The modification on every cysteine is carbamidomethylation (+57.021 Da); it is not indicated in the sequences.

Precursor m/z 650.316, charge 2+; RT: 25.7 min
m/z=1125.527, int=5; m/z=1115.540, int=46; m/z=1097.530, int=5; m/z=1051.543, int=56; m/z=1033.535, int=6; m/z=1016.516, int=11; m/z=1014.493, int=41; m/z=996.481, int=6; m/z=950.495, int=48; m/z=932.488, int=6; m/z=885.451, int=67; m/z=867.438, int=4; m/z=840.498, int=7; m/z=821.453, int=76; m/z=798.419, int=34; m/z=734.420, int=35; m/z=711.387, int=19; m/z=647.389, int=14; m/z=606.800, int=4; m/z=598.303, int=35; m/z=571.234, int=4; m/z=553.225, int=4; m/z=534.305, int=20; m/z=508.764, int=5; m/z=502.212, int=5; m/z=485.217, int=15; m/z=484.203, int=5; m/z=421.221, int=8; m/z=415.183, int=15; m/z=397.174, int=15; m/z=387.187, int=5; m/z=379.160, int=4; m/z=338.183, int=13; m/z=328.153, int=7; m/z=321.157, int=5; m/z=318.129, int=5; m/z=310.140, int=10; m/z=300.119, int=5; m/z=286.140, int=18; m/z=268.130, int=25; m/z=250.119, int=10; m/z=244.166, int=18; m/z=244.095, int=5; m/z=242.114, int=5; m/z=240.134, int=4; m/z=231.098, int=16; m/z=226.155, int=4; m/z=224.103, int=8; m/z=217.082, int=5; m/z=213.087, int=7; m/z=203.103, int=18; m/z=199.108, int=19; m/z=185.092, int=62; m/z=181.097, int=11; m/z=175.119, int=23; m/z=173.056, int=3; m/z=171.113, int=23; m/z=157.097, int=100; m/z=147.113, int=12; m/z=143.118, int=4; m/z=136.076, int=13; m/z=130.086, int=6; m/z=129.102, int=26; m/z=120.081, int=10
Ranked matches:
#1 SPTESSILM[+15.9949]YR [0.99]
Modified residues: oxidation on M9
Monoisotopic mass: 1298.6177 Da
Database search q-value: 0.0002
Observed mass: 1298.617 Da
Peaks accounted for: 136.076 (imm(Y)), 157.097 (a2+), 171.113 (int. PT-CO), 175.119 (y1+), 181.097 (int. PT-H2O), 185.092 (b2+), 199.108 (int. PT), 203.103 (int. TE-CO), 213.087 (int. TE-H2O), 217.082 (int. ES), 231.098 (int. TE), 268.130 (b3-H2O+), 286.140 (b3+), 300.119 (int. TES-H2O), 310.140 (int. PTE-H2O), 318.129 (int. TES), 321.157 (y2-NH3+), 328.153 (int. PTE), 338.183 (y2+), 387.187 (a4+), 397.174 (b4-H2O+), 415.183 (b4+), 421.221 (y3-CH4SO+), 484.203 (b5-H2O+), 485.217 (y3+), 502.212 (b5+), 534.305 (y4-CH4SO+), 571.234 (b6-H2O+), 598.303 (y4+), 606.800 (y10++), 647.389 (y5-CH4SO+), 711.387 (y5+), 734.420 (y6-CH4SO+), 798.419 (y6+), 821.453 (y7-CH4SO+), 867.438 (y7-H2O+), 885.451 (y7+), 950.495 (y8-CH4SO+), 996.481 (y8-H2O+), 1014.493 (y8+), 1051.543 (y9-CH4SO+), 1097.530 (y9-H2O+), 1115.540 (y9+)

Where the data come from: Protein digestion was performed with trypsin. MS2 spectra: HCD, acquired on Q Exactive HF.